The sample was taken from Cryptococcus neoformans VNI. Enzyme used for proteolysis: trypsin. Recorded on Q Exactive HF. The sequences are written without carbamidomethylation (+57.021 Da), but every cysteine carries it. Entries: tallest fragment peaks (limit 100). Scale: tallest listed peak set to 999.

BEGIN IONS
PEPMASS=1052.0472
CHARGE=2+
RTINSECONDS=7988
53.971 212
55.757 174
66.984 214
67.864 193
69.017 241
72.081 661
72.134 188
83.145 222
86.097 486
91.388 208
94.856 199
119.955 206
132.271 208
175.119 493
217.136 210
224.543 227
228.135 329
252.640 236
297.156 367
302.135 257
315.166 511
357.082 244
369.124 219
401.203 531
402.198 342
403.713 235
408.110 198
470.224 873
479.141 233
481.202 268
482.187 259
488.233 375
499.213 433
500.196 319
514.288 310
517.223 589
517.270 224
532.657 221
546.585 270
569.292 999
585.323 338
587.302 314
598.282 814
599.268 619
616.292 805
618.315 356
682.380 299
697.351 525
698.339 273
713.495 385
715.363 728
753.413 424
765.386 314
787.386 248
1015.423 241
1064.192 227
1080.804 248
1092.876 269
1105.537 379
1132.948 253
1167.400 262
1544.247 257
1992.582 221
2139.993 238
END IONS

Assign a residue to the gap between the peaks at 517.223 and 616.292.
The two peaks differ by 99.069; this matches valine (V), residue mass 99.068.

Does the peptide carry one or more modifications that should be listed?
Negative.

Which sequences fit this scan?
QSVSDVVIAVPGWFTDVQR, 99%

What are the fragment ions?
72.081: imm(V), 86.097: imm(L/I), 175.119: y1, 228.135: internal VQ, 297.156: b3-18, 302.135: internal VSD, 315.166: b3, 401.203: internal VSDV, 402.198: b4, 499.213: b5-18, 500.196: b5-17, 517.223: b5, 517.270: y4, 598.282: b6-18, 599.268: b6-17, 616.292: b6, 618.315: y5, 697.351: b7-18, 698.339: b7-17, 715.363: b7, 765.386: y6, 1105.537: y9